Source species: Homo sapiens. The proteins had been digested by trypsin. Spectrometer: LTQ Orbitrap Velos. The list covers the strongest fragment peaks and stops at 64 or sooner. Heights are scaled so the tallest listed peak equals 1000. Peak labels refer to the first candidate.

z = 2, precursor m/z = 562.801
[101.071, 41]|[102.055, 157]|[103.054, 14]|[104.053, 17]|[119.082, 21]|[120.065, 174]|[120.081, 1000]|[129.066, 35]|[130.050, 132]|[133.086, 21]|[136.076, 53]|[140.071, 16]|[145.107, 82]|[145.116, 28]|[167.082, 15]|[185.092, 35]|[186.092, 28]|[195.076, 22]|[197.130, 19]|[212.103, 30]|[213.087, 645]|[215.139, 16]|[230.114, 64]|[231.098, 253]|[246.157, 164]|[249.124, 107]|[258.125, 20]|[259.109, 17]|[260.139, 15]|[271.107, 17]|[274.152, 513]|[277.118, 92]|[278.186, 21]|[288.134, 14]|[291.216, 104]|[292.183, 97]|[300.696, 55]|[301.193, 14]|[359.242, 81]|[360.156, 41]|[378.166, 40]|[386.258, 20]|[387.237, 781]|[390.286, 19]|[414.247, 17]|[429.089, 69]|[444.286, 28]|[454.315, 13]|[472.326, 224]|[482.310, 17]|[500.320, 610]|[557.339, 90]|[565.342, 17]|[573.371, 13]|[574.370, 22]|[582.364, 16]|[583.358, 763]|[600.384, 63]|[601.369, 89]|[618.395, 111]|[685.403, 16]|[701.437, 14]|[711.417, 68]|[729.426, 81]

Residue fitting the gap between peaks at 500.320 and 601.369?
The observed gap, 101.049, agrees with the residue mass of threonine (T), 101.048.

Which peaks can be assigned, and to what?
{"120.065": "y1", "274.152": "b1", "387.237": "b2", "500.320": "b3", "601.369": "b4", "729.426": "b5", "102.055": "y1-H2O", "231.098": "y2-H2O", "378.166": "y3-H2O", "482.310": "b3-H2O", "583.358": "b4-H2O", "711.417": "b5-H2O", "246.157": "a1", "359.242": "a2", "472.326": "a3", "573.371": "a4", "701.437": "a5", "197.130": "internal LT-H2O", "212.103": "internal TQ-H2O", "215.139": "internal LT", "230.114": "internal TQ", "249.124": "internal FE-CO", "259.109": "internal FE-H2O", "277.118": "internal FE", "101.071": "Imm-Q", "120.081": "Imm-F"}

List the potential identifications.
[+144.1021]-ELLTQFET, firm

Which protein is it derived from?
PWWP domain-containing protein 2B (PWWP2B, Q6NUJ5), residues 583 to 590.

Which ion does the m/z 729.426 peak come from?
The signal at m/z 729.426 corresponds to b5, namely the first 5 residues (ELLTQ), charge 1+.